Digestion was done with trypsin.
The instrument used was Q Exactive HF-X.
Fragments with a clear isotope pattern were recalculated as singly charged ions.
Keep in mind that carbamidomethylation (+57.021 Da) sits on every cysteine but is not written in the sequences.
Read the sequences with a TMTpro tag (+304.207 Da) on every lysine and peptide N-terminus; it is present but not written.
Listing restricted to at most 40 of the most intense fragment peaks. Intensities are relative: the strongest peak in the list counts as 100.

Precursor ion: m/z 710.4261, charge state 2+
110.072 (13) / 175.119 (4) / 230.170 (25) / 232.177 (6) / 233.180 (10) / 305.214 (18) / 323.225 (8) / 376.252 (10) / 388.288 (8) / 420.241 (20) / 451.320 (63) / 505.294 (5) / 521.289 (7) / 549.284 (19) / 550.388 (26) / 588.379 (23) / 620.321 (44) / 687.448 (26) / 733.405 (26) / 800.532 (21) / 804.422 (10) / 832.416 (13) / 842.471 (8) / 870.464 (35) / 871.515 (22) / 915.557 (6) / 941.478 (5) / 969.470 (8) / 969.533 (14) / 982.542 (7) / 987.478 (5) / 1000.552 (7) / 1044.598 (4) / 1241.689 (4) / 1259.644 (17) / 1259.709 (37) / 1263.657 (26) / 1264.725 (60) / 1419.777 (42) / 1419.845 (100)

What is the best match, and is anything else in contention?
AEDIHVK (confident, 99%)

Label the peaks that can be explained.
110.07 [imm. H] | 305.21 [cleaved tag] | 376.25 [b1] | 451.32 [y1] | 505.29 [b2] | 550.39 [y2] | 620.32 [b3] | 687.45 [y3] | 733.41 [b4] | 800.53 [y4] | 842.47 [a5] | 870.46 [b5] | 915.56 [y5] | 969.53 [b6] | 1044.60 [y6] | 1419.85 [p]

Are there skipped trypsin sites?
None were missed.

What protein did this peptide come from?
Vacuolar protein sorting-associated protein 13C (VPS13C, A0A9F5N3C1), residues 2281 to 2287.